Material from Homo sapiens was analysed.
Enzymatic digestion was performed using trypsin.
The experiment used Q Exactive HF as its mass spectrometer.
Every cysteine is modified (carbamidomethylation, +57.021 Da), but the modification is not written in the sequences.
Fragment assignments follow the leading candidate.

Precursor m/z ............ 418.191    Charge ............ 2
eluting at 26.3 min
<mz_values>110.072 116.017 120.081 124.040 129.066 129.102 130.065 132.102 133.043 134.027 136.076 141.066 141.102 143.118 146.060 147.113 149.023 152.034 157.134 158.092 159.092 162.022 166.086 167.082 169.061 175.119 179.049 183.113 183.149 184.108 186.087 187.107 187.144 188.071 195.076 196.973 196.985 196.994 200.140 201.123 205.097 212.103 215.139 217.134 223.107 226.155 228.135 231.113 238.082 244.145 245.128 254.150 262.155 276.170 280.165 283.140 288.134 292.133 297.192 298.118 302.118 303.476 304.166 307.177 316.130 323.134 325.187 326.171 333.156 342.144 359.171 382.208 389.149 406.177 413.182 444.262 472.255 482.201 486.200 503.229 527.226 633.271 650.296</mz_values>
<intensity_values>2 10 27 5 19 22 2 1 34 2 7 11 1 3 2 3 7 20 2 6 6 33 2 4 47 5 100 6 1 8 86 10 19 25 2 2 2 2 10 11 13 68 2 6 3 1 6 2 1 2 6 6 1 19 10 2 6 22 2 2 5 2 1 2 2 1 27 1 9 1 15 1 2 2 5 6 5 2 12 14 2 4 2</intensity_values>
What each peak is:
| m/z | ion |
|---|---|
| 179.049 | y1 |
| 292.133 | y2 |
| 406.177 | y3 |
| 503.229 | y4 |
| 650.296 | y5 |
| 186.087 | b2 |
| 333.156 | b3 |
| 389.149 | y3-NH3 |
| 486.200 | y4-NH3 |
| 633.271 | y5-NH3 |
| 169.061 | b2-NH3 |
| 316.130 | b3-NH3 |
| 413.182 | b4-NH3 |
| 527.226 | b5-NH3 |
| 158.092 | a2 |
| 325.187 | internal PNL |
| 359.171 | internal FPN |
| 472.255 | internal FPNL |
| 120.081 | Imm-F |
| 133.043 | Imm-C(cam) |
Likeliest peptide: GQFPNLC
Probability: 0.98
Modifications: only the fixed ones
Formula: C36H54N10O11S
Monoisotopic mass: 834.3694 Da
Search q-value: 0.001
Source protein: Lactotransferrin (LTF, P02788)
Location: 183-189
Measured neutral mass: 834.367 Da
Order not fixed by the main ion series: G1-Q2